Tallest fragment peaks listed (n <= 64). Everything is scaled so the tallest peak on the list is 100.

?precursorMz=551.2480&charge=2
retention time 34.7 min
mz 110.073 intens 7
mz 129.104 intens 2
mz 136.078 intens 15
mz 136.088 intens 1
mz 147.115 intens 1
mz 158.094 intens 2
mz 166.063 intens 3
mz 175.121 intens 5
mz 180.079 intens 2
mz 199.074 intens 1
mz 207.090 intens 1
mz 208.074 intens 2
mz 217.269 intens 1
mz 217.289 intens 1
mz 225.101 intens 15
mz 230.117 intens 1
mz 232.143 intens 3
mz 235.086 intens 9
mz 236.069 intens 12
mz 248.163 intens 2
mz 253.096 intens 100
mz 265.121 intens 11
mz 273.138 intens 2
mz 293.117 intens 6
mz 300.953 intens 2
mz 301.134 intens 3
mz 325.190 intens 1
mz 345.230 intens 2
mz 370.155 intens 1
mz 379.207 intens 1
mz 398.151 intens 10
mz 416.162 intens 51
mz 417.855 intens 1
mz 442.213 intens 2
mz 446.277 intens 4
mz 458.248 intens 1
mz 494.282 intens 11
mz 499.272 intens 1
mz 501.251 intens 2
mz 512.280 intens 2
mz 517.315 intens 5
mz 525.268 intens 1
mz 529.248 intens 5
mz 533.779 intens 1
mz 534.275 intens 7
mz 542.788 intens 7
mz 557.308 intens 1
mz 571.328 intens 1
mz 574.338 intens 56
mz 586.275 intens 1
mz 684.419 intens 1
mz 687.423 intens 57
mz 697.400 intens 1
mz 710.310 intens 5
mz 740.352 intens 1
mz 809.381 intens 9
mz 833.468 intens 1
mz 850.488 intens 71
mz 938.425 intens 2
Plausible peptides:
- YEVTDDMTK | 0.90
Chemical formula: C46H72N10O19S
Intensity explained: 10%
Taxon: Leuconostoc gelidum
Stretches of unproven order: T4-D6
Ions assigned:
129.104: y1-H2O
136.078: imm. Y
147.115: y1
248.163: y2
265.121: a2
293.117: b2
379.207: y3
710.310: y6
809.381: y7
938.425: y8
Probably co-isolated: DHYIGATIGR [z=2] - y1 175.121, y2 232.143, b2 253.096, y3 345.230, b3 416.162, y4 446.277, y5 517.315, b4 529.248, y6 574.338, y7 687.423, y8 850.488

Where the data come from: Recorded for this sample: material: bacterial cells; medium: meat simulation medium; time: exponential growth phase. The enzyme used for digestion was trypsin. Fragmentation by HCD; spectra measured on Q Exactive HF-X.